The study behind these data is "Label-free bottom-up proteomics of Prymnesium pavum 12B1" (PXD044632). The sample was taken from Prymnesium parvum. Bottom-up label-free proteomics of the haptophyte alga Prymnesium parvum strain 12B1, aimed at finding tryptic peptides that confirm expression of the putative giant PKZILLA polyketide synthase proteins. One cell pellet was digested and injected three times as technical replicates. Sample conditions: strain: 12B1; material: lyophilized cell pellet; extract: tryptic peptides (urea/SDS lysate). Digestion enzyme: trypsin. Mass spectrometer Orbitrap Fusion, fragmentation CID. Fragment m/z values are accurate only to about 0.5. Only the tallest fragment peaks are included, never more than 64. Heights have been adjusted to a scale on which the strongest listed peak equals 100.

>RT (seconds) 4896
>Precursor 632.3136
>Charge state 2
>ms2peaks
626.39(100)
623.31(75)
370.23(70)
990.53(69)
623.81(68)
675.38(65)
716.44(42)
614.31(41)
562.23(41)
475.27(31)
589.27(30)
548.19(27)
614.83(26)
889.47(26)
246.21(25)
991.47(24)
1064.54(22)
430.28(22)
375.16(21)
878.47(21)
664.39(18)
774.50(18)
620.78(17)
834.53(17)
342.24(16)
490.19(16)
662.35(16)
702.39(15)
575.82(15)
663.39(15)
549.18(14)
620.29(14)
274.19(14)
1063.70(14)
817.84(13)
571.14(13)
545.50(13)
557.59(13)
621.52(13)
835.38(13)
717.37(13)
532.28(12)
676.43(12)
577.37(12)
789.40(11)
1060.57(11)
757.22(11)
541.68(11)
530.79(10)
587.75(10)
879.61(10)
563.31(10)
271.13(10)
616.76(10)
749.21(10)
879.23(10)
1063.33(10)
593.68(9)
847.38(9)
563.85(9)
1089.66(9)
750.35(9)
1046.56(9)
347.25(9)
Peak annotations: {"246.21": "a2", "274.19": "b2", "347.25": "y3", "375.16": "b3", "475.27": "y5", "490.19": "b4", "562.23": "y6", "563.31": "y6 M+1", "589.27": "b5", "623.31": "parent-H2O 2+", "675.38": "y7", "676.43": "y7 M+1", "702.39": "b6", "774.50": "y8", "789.40": "b7", "889.47": "y9", "990.53": "y10", "991.47": "y10 M+1", "1046.56": "b10"}
ID: C[+57.0215]ITDVLSGAEAK
Probability: 99%
Modified residues: carbamidomethylation on C1
Formula: C52H90N14O20S
Precursor error: -4.0 ppm
Intensity explained: 37%
Protein match: Ribosomal protein (AB1Y20_002405, A0AB34J902)
Protein's organism: Prymnesium parvum
Order not fixed by the main ion series: C1-I2, G8-A9, A11-K12